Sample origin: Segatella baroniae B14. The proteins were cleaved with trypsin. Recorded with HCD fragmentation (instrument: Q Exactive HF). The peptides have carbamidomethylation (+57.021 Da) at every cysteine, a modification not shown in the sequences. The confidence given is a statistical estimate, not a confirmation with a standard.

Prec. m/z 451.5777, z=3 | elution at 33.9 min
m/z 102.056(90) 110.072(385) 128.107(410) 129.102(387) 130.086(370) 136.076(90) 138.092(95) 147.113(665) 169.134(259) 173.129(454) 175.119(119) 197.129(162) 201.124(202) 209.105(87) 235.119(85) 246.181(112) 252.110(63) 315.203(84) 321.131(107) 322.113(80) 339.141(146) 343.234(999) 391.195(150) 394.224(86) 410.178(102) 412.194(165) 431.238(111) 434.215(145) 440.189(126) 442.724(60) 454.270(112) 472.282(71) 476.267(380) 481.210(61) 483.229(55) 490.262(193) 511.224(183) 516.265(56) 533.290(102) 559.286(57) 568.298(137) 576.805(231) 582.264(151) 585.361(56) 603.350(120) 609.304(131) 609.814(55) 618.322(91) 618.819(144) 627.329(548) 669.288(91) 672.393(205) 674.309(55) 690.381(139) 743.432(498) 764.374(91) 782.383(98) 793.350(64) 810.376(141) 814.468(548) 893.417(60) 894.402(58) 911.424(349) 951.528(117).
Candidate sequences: {"VTSNHAASLEPVK": 0.99}
Modifications: none; Chemical formula: C58H97N17O20; Error: +1.2 ppm; Matched intensity: 66%; Bonds covered: 12 of 12; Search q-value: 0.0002; Protein's organism: Segatella baroniae; Measured neutral mass: 1351.711 Da; Order not shown by the fragments: none
Peak assignments:
m/z 102.056: immonium E
m/z 110.072: immonium H
m/z 129.102: y1-H2O
m/z 130.086: y1-NH3
m/z 147.113: y1
m/z 169.134: int(PV-CO)
m/z 173.129: a2
m/z 197.129: int(PV)
m/z 201.124: b2
m/z 209.105: int(HA)
m/z 246.181: y2
m/z 252.110: int(NH)
m/z 321.131: int(SNH-H2O)
m/z 339.141: int(SNH)
m/z 343.234: y3
m/z 410.178: int(SNHA)
m/z 440.189: int(TSNH)
m/z 454.270: y4-H2O
m/z 472.282: y4
m/z 476.267: y9^2
m/z 533.290: y10^2
m/z 576.805: y11^2
m/z 585.361: y5
m/z 618.322: y12-H2O^2
m/z 618.819: y12-NH3^2
m/z 627.329: y12^2
m/z 672.393: y6
m/z 743.432: y7
m/z 814.468: y8
m/z 951.528: y9